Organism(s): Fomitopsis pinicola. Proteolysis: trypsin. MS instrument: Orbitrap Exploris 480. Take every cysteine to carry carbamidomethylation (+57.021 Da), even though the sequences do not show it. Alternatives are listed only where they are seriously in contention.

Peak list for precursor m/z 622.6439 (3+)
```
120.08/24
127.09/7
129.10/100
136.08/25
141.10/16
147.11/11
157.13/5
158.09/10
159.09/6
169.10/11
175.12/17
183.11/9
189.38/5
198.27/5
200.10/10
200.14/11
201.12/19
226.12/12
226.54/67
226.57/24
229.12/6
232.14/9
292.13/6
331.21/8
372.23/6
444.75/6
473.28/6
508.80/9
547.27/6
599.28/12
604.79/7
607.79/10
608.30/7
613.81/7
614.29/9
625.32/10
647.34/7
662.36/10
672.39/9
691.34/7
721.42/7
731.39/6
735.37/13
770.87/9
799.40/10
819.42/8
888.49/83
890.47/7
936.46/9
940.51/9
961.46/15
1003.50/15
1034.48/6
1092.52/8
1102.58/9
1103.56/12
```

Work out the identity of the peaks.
{"y1 +K": 147.11, "y7": 662.36, "y8 +H": 799.40, "y10 +GF": 1003.50, "y11 +V": 1102.58, "y12^2+ +F": 625.32, "y14^2+ +GY": 735.37, "y15^2+ +A": 770.87, "y16^2+ +P": 819.42, "b2 +LD": 229.12, "y1-H2O": 129.10, "b6-H2O": 599.28, "a2": 201.12, "internal-PAG": 226.12, "internal-AGY": 292.13, "imm(F)": 120.08, "imm(Y)": 136.08}

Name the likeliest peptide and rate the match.
LDPAGYFVGFHATSAGQK (0.99)

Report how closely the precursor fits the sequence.
Computed m/z 622.6442, giving -0.5 ppm error.

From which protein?
Proteasome subunit alpha type (DAEQUDRAFT_767514, A0A165NHV2, Daedalea quercina), residues 151 to 168 (not unique: other genes encoding it, 1).